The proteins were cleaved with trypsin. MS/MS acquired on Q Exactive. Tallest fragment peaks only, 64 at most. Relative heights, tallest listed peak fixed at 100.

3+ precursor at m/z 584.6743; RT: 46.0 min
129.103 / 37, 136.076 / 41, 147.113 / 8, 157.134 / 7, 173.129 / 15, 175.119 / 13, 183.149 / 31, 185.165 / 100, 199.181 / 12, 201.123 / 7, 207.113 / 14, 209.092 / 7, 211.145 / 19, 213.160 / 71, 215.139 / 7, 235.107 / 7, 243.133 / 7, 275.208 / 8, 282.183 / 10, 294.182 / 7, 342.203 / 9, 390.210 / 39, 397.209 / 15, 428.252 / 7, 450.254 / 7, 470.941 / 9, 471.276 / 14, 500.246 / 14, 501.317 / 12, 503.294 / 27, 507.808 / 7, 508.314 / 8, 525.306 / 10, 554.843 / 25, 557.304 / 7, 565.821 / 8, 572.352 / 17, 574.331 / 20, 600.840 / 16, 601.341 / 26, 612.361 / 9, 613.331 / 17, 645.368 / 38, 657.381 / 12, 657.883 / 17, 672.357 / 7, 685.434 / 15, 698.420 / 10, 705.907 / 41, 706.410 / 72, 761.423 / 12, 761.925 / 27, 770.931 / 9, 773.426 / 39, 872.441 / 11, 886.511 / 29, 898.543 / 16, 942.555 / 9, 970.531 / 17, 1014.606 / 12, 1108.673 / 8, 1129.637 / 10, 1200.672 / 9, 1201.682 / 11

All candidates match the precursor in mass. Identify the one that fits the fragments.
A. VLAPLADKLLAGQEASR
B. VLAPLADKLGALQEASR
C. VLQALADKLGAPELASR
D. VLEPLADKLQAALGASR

D

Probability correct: 99%
Fragment matches:
ion	m/z
a2	185.165
b2	213.160
y14++	705.907
y8	773.426
y4	390.210
y7	645.368
int(PL-CO)	183.149
y9	886.511
y5	503.294
y6	574.331
int(PL)	211.145
y13++ isotope	657.883
y12++	600.840
int(PLAD)	397.209
y14+++ isotope	471.276
y1	175.119
y15-H2O++	761.423
y13++	657.381
y10	1014.606
y12 isotope	1201.682
y11	1129.637
int(PLADK)	525.306
int(PLA)	282.183
b3	342.203
y12	1200.672
y14+++	470.941
y10++ isotope	508.314
int(LE-CO)	215.139
y10++	507.808
y6-NH3	557.304
int(LE)	243.133
int(LADK)	428.252